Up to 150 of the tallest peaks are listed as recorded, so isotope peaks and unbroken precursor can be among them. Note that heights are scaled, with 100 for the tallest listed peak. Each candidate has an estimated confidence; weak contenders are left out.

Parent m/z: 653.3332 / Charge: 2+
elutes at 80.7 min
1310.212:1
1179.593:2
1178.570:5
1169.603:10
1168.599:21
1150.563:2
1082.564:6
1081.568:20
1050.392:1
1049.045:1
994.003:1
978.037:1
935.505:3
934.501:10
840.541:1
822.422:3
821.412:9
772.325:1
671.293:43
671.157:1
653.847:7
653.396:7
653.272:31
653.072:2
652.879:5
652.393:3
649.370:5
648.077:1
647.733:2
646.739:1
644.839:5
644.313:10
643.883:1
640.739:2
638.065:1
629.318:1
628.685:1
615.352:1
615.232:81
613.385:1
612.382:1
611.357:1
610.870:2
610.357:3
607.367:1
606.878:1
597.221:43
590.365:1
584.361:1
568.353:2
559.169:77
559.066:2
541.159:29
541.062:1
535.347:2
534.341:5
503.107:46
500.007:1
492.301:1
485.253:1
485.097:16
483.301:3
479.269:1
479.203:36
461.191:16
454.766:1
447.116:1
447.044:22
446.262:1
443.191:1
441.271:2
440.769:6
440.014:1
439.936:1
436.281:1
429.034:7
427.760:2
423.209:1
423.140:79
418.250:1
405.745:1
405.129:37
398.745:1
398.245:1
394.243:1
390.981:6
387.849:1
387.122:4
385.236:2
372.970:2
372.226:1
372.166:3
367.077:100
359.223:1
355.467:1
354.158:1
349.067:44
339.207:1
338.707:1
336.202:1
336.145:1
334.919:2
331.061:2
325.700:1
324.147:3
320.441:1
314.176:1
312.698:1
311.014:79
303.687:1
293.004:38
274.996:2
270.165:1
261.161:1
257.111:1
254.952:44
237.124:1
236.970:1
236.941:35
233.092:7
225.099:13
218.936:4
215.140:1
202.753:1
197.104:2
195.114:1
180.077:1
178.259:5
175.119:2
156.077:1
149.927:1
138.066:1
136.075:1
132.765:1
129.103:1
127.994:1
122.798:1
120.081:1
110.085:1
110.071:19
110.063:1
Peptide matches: {"HSFLGDDVFLR": "probable, 90%"}
Modified residues: none | Precursor error: +0.4 ppm | Matched intensity: 11% | Bonds covered: 7 of 10 | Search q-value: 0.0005 | Protein match: Glycogen phosphorylase, liver form (PYGL, P06737) | Protein positions: 523-533 | Taxon: Homo sapiens | Neutral mass: 1304.652 Da | Residues the ladder does not order: G5-D6, V8-L10
Fragment matches: immonium H = 110.071, immonium F = 120.081, y1 = 175.119, a2 = 197.104, b2 = 225.099, b3-H2O = 354.158, b3 = 372.166, y3-NH3 = 418.250, b4 = 485.253, y4 = 534.341, y4 isotope = 535.347, y5 = 649.370, b7 = 772.325, y7 = 821.412, y7 isotope = 822.422, y8 = 934.501, y8 isotope = 935.505, y9 = 1081.568, y9 isotope = 1082.564, y10 = 1168.599, y10 isotope = 1169.603

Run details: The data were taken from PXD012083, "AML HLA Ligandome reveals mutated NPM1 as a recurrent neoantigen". The specimen is from Homo sapiens. Sample details: clinical group: acute myeloid leukemia; extract: HLA-bound peptides (immunoprecipitation). No protease was used to prepare these peptides. Fragmentation by HCD.